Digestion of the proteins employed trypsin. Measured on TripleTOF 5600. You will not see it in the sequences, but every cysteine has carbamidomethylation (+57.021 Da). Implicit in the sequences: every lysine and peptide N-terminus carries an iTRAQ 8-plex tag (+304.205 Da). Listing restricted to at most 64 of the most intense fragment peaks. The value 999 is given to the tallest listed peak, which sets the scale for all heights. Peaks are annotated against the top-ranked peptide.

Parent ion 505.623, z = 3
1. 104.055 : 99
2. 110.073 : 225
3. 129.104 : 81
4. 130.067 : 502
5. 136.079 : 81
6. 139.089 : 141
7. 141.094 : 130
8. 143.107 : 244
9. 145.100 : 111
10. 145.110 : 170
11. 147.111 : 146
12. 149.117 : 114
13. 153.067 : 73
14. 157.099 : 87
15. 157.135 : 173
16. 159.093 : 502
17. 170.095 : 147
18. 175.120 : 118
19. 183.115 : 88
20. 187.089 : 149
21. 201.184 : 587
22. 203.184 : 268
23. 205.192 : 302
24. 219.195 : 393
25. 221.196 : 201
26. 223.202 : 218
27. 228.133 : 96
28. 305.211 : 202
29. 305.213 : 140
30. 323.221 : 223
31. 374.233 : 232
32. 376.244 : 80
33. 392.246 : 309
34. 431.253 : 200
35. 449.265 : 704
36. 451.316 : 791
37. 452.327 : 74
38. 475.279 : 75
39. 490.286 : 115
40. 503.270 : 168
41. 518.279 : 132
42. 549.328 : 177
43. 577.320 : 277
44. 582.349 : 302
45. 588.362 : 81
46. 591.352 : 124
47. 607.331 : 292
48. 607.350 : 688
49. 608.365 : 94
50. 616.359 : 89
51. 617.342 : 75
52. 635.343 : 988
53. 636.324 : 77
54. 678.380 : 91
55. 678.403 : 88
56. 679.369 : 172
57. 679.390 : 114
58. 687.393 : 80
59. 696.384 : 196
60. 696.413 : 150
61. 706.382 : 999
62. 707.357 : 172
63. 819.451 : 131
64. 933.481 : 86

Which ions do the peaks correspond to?
451.316 = y1, 582.349 = y2, 696.413 = y3, 392.246 = b1, 449.265 = b2, 635.343 = b3, 706.382 = b4, 819.451 = b5, 679.369 = y3-NH3, 431.253 = b2-H2O, 617.342 = b3-H2O, 607.350 = a3, 228.133 = int LN, 104.055 = imm(M), 159.093 = imm(W), 305.211 = tag ion

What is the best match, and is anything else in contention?
1. SGWALNMK, 0.99